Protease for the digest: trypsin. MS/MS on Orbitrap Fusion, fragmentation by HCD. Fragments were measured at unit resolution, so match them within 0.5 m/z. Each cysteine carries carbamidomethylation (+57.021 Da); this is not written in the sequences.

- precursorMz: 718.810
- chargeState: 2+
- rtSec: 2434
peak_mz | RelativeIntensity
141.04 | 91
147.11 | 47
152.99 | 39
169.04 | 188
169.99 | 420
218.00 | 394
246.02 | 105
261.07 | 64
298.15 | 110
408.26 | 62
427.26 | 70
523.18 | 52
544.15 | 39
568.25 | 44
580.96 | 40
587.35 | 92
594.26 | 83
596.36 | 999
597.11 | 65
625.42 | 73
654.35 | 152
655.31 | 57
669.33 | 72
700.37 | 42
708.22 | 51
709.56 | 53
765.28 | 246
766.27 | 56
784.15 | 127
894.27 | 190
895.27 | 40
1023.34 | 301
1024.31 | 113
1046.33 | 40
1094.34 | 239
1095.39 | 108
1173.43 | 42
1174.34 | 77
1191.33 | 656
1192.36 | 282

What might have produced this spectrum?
{"NMPAEEGNADFNK": 0.99}

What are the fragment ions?
147.11: y1; 261.07: y2; 408.26: y3; 523.18: y4; 594.26: y5; 708.22: y6; 765.28: y7; 894.27: y8; 1023.34: y9; 1094.34: y10; 1191.33: y11; 596.36: y11++; 246.02: b2; 1173.43: y11-H2O; 1174.34: y11-NH3; 587.35: y11-H2O++; 218.00: a2; 766.27: y7 isotope; 895.27: y8 isotope; 1024.31: y9 isotope; 1095.39: y10 isotope; 1192.36: y11 isotope

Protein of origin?
Lipoprotein (HMPREF0389_01610, D6GU20), residues 79 to 91.

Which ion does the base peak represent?
Identity of m/z 596.36: y11++ - the last 11 residues (PAEEGNADFNK), charge 2+.

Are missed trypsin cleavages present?
The peptide contains none.